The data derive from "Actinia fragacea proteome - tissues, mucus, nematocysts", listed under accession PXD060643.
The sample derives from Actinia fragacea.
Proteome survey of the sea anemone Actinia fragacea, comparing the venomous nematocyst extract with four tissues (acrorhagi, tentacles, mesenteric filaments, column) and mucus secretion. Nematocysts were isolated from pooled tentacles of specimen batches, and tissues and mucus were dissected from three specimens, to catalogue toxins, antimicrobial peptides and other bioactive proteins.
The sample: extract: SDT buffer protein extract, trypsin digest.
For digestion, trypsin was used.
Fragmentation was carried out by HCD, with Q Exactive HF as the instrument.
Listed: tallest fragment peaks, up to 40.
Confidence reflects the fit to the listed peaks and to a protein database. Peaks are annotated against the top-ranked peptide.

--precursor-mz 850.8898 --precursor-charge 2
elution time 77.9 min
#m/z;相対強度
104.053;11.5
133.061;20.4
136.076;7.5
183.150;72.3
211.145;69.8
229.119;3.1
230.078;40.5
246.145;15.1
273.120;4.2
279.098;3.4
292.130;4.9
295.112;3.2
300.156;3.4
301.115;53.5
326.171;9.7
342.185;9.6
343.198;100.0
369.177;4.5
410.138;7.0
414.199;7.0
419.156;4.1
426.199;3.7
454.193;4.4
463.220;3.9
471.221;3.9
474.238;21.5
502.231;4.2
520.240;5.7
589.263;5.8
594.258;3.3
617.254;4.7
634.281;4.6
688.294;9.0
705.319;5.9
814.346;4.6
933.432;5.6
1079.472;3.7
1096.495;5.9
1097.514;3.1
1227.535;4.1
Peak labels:
y1	133.061
y2	246.145
y3	343.198
y4	474.238
b2	230.078
b3	301.115
b4	414.199
b5	471.221
b6	634.281
b7	705.319
b9	933.432
b10	1096.495
b11	1227.535
y2-NH3	229.119
y3-NH3	326.171
b5-NH3	454.193
b6-NH3	617.254
b7-NH3	688.294
b10-NH3	1079.472
a3	273.120
internal PI-CO	183.150
internal PI	211.145
internal DY	279.098
internal GYA	292.130
internal YM	295.112
internal ALD	300.156
internal MPI	342.185
internal DYM	410.138
internal YALD	463.220
M immonium	104.053
Y immonium	136.076
Sequences that fit:
1) DNAIGYALDYMMPIN, 99%
Modifications: none
Mass error: +3.8 ppm
Bonds covered: 12 of 14
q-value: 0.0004
Residues the ladder does not order: D1-N2, L8-D9